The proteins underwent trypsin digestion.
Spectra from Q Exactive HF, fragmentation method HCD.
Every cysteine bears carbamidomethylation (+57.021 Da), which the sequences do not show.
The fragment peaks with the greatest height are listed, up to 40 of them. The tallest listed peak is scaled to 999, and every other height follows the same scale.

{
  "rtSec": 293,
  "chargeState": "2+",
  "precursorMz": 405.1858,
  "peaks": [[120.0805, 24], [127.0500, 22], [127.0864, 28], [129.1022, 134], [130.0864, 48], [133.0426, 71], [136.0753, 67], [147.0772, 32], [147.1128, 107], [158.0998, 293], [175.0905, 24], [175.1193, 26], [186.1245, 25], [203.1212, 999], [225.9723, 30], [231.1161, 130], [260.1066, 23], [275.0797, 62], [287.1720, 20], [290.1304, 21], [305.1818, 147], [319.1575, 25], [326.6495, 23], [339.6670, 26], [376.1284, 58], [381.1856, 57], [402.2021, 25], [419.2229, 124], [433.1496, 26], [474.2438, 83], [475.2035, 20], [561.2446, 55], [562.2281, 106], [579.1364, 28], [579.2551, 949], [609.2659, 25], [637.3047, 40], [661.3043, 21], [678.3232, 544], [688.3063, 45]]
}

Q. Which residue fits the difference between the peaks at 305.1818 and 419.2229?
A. That is a gap of 114.0411, so it matches asparagine (N) (residue mass 114.0429).

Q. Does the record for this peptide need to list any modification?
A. No, none to report.

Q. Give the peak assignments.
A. {"y1 +K": 147.1128, "y3 +TG": 305.1818, "y4 +N": 419.2229, "y5 +C": 579.2551, "y5^2+": 290.1304, "y6 +V": 678.3232, "y6^2+": 339.6670, "b2 +MV": 231.1161, "y1-18": 129.1022, "y1-17": 130.0864, "y2-18": 186.1245, "y3-18": 287.1720, "y4-17": 402.2021, "y5-18": 561.2446, "y5-17": 562.2281, "a2": 203.1212, "internal VC": 260.1066, "internal CN": 275.0797, "internal CNT": 376.1284, "internal CNTG": 433.1496, "imm. C(cam)": 133.0426}

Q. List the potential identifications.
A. MVCNTGK [confident, 99%]

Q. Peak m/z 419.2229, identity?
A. It is y4 at m/z 419.2229: the last 4 residues (NTGK), charge 1+.